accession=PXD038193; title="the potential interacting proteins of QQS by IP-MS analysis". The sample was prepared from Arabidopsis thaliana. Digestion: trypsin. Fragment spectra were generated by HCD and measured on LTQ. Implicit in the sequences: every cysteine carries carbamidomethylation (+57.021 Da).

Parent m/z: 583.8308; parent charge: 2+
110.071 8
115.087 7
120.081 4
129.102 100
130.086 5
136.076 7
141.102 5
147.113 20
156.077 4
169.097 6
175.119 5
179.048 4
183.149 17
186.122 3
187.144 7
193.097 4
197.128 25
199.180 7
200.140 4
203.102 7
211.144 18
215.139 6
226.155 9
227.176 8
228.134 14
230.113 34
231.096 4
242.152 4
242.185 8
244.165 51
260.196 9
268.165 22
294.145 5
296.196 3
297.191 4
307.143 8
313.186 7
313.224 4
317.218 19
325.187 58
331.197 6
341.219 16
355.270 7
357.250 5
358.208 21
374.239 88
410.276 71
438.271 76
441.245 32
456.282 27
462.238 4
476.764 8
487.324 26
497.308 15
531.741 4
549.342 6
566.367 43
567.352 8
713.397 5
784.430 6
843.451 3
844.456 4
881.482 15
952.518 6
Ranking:
1. LTAPAQQVNPK, 99%
Elemental formula: C51H87N15O16
Calculated mass: 1165.6455 Da
Mass error: +1.3 ppm
Bond coverage: 7 of 10
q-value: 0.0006
Residues whose order the peaks leave open: L1-T2, Q6-V8
Ions assigned:
- 147.113: y1 +K
- 244.165: y2 +P
- 358.208: y3 +N
- 713.397: y6 +QQV
- 784.430: y7 +A
- 881.482: y8 +P
- 441.245: y8++
- 952.518: y9 +A
- 476.764: y9++
- 215.139: b2 +LT
- 129.102: y1-H2O
- 130.086: y1-NH3
- 226.155: y2-H2O
- 197.128: b2-H2O
- 268.165: b3-H2O
- 187.144: a2